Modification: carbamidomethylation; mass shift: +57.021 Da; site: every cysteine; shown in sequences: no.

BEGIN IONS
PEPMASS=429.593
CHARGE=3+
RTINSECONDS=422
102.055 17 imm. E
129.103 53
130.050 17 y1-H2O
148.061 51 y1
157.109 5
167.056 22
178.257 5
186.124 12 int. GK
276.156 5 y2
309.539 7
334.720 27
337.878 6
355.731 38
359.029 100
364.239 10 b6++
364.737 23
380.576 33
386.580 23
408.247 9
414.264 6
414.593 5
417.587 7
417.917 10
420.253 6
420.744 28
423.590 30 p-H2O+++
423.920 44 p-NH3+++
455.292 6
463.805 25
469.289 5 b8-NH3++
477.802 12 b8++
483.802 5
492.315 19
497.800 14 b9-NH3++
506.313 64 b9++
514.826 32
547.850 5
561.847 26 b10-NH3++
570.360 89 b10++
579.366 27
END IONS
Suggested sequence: RKAKSRQVGKE
Probability correct: 90%
PTMs: none | Theoretical neutral mass: 1285.7579 Da | Bonds covered: 4 of 10 | Precursor neutral mass: 1285.757 Da | Order not fixed by the main ion series: R1-R6, Q7-V8

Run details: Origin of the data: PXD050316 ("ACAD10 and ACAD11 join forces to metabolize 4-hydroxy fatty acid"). Sample from Homo sapiens. Experimental condition: material: cell lysate affinity pull-down; extract: anti-HA pull-down. Protein cleavage by Glu-C. Recorded with HCD fragmentation (instrument: Orbitrap Fusion Lumos).